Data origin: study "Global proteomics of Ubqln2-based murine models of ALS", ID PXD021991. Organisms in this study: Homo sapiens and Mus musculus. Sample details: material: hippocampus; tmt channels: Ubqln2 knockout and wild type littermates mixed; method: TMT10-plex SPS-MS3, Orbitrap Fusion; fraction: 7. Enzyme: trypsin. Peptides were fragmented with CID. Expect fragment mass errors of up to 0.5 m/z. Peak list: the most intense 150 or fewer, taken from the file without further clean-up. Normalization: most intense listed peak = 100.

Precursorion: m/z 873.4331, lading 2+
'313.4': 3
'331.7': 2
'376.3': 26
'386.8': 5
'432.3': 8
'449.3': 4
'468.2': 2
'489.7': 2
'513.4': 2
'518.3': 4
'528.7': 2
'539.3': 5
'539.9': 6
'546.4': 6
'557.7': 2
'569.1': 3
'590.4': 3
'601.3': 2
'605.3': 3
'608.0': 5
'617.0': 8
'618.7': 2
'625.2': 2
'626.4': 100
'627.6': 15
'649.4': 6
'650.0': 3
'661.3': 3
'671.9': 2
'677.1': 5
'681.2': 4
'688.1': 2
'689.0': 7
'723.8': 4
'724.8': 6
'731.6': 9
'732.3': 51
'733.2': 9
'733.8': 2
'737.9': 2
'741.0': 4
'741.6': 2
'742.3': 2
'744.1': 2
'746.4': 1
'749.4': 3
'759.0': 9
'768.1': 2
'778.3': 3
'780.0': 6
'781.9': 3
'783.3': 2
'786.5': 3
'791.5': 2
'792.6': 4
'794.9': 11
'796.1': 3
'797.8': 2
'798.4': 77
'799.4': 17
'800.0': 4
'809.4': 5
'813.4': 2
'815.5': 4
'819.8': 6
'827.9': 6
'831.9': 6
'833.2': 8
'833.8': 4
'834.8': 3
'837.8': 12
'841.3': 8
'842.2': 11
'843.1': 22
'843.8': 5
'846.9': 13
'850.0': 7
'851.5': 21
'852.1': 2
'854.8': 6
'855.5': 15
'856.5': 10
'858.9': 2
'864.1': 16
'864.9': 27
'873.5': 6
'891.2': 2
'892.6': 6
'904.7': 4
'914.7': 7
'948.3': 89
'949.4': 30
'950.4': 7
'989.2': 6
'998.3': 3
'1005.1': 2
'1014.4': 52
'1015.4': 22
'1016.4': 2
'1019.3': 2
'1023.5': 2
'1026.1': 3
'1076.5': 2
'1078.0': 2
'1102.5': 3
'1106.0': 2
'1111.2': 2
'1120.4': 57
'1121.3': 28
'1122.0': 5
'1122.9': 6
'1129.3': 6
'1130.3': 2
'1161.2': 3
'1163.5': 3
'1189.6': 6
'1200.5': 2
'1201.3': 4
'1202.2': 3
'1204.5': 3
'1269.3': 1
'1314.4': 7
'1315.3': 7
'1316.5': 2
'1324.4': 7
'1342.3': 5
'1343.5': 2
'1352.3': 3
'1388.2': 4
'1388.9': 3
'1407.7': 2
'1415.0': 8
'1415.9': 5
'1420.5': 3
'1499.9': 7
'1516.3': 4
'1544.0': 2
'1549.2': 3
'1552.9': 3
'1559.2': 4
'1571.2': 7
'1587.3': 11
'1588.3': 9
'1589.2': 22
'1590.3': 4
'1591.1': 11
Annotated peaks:
- 376.3: y1
- 432.3: b2
- 518.3: a3
- 539.3: y2
- 626.4: y3
- 627.6: y3 isotope
- 732.3: b5
- 733.2: b5 isotope
- 798.4: y5
- 799.4: y5 isotope
- 948.3: b7
- 949.4: b7 isotope
- 1014.4: y7
- 1015.4: y7 isotope
- 1102.5: b9-H2O
- 1120.4: b9
- 1121.3: b9 isotope
- 1200.5: y9
- 1314.4: y10
- 1315.3: y10 isotope
Candidate: [TMT6plex]-TTNADTDGDSYK[TMT6plex]
Confidence: 0.99
Other possibilities: none close
PTMs: a TMT 6/10/11-plex tag on the N-terminus and a TMT 6/10/11-plex tag on K12 | Elemental formula: C67[13C]8H118N16[15N]2O29 | Precursor error: -0.3 ppm | Intensity explained: 49% | Bond coverage: 7 of 11 | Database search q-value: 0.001 | Taxon: Mus musculus | Measured neutral mass: 1744.852 Da | Residues whose order the peaks leave open: T1-T2, A4-D5, T6-D7, G8-D9